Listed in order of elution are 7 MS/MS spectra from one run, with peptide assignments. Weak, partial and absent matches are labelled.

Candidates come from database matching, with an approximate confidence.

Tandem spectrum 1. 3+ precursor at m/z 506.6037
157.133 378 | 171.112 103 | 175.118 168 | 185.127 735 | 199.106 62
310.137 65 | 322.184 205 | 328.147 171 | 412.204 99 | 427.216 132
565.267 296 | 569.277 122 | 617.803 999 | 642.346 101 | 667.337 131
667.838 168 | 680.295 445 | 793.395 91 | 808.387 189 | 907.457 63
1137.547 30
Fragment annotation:
- a2, 157.133
- int(AV), 171.112
- y1, 175.118
- b2, 185.127
- int(PT), 199.106
- int(PTE-H2O), 310.137
- y2, 322.184
- int(PTE), 328.147
- y10(3+), 412.204
- int(VPTE), 427.216
- y4, 565.267
- y9(2+), 569.277
- y10(2+), 617.803
- y11(2+), 667.337
- y11(2+)+i, 667.838
- y5, 680.295
- y6, 808.387
- y7, 907.457
- y9, 1137.547
Interpretation: IAVPTEVKN[+0.9840]NEFR
Confidence in the match: 95%
Not ruled out: none
Theoretical neutral mass: 1516.7886 Da
Explained intensity: 96%
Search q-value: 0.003

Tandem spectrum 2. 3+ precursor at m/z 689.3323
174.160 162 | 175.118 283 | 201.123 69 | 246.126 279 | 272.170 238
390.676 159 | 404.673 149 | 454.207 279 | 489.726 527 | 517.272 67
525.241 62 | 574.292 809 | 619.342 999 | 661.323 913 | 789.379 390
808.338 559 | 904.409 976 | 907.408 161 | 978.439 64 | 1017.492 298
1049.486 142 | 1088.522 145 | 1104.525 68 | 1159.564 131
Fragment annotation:
- y1, 175.118
- y2, 272.170
- b7(2+), 404.673
- b8(2+), 454.207
- b9(2+), 489.726
- y5, 517.272
- b10(2+), 525.241
- y6, 574.292
- y7, 661.323
- y8, 789.379
- b7, 808.338
- y9, 904.409
- b8, 907.408
- b9, 978.439
- y10, 1017.492
- b10, 1049.486
- y11, 1088.522
- y12, 1159.564
Interpretation: M[+15.9949]RN[+0.9840]GQGFVAALDQSGGSTPR
Confidence in the match: 80%
Not ruled out: M[+15.9949]RNGQ[+0.9840]GFVAALDQSGGSTPR [15%]

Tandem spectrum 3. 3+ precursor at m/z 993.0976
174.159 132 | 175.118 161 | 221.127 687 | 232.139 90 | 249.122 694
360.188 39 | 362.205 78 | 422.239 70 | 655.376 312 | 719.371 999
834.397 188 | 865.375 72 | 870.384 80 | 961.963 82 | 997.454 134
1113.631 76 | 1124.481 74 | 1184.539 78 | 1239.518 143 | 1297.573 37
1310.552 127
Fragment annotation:
- a2, 221.127
- b2, 249.122
- y6(2+), 360.188
- b3, 362.205
- y3, 422.239
- y6-CH4SO, 655.376
- y6, 719.371
- y7, 834.397
- y8, 997.454
- b9, 1124.481
- b10, 1239.518
- y10, 1297.573
- b11, 1310.552
Interpretation: TFIC[+57.0215]SEKEEDAGPTN[+0.9840]NWYDPAEM[+15.9949]KK
Confidence in the match: 60%
Not ruled out: TFIC[+57.0215]SEKEEDAGPTNN[+0.9840]WYDPAEM[+15.9949]KK [15%]; TFIC[+57.0215]SEKEEDAGPTNNWYDPAEM[+15.9949]KK isolated at M+1 [10%]

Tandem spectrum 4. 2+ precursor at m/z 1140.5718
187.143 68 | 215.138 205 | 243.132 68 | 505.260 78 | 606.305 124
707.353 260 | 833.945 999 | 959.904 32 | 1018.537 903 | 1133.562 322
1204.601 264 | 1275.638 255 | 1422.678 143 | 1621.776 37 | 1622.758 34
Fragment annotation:
- a2, 187.143
- b2, 215.138
- int(LE), 243.132
- y5, 505.260
- y6, 606.305
- y7, 707.353
- y10, 1018.537
- y11, 1133.562
- y12, 1204.601
- y13, 1275.638
- y14, 1422.678
- y16, 1621.776
Interpretation: TLLETTAQM[+15.9949]AADPTLTTSAQ[+0.9840]AK
Confidence in the match: 85%
Not ruled out: none
Theoretical neutral mass: 2279.1203 Da
Explained intensity: 72%
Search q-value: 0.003

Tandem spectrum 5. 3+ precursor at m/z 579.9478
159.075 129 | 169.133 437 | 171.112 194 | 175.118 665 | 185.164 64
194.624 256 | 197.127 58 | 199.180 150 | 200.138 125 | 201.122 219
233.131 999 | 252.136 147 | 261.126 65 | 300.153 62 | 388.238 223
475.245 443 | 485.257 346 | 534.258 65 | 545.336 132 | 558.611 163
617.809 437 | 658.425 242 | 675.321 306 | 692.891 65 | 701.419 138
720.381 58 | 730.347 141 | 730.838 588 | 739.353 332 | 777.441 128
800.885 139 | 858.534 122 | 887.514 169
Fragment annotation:
- int(AV), 171.112
- y1, 175.118
- y3(2+), 194.624
- b2-CH4SO, 197.127
- a2, 233.131
- y4(2+), 252.136
- b2, 261.126
- int(DAL), 300.153
- y3, 388.238
- y8(2+), 475.245
- y4-H2O, 485.257
- p-CH4SO(3+), 558.611
- y11(2+), 617.809
- y12(2+), 675.321
- y13-H2O(2+), 730.347
- y13-NH3(2+), 730.838
- y13(2+), 739.353
Interpretation: M[+15.9949]LQDAVDALFDN[+0.9840]GRR
Confidence in the match: 98%
Not ruled out: none
Theoretical neutral mass: 1736.8152 Da
Explained intensity: 69%
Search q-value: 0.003

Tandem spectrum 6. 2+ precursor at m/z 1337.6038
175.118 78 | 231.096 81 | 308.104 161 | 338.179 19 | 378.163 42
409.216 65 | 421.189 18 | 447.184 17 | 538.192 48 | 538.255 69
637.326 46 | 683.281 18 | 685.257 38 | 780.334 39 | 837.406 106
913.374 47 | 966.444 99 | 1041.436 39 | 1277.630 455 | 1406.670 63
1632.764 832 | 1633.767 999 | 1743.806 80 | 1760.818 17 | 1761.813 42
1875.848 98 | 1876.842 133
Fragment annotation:
- y1, 175.118
- b2, 231.096
- int(FC[+57.0215]), 308.104
- y2, 338.179
- b3, 378.163
- y3, 409.216
- int(C[+57.0215]FL), 421.189
- b4, 538.192
- y4, 538.255
- y5, 637.326
- b5, 685.257
- b6-H2O, 780.334
- y7, 837.406
- b7, 913.374
- y8, 966.444
- b8, 1041.436
- y11, 1277.630
- y12, 1406.670
- y14, 1632.764
- y14+i, 1633.767
- y15-NH3, 1743.806
- y15, 1760.818
- y15+i, 1761.813
- y16, 1875.848
- y16+i, 1876.842
Interpretation: TEFC[+57.0215]FLDQPEEPTIEAQ[+0.9840]VEAYR isolated at M+1
Confidence in the match: 90%
Not ruled out: none
Theoretical neutral mass: 2672.1952 Da
Explained intensity: 99%

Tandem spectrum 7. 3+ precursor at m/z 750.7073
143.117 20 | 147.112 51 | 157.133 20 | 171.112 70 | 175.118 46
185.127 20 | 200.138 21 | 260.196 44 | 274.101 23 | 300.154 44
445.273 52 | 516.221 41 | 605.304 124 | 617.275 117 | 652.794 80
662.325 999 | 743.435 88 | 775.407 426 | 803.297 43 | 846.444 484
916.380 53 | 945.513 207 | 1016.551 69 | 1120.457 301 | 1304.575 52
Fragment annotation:
- int(AV-CO), 143.117
- y1, 147.112
- int(IA-CO), 157.133
- int(AV), 171.112
- int(IA), 185.127
- y2, 260.196
- b3, 274.101
- int(IAD), 300.154
- y4, 445.273
- y5, 605.304
- y6, 662.325
- y7, 775.407
- y8, 846.444
- y9, 945.513
- y10, 1016.551
Interpretation: SGETEDVTIADLAVALGC[+57.0215]GQIK isolated at M+3
Confidence in the match: 90%
Not ruled out: none
Theoretical neutral mass: 2246.1100 Da
Explained intensity: 76%

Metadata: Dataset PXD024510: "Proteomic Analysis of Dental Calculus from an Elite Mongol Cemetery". Sample conditions: organism: Homo sapiens; material: dental calculus (archaeological); extract: SP3 protein extraction, trypsin digest. The protein sample was treated with trypsin for digestion. Recorded on Q Exactive.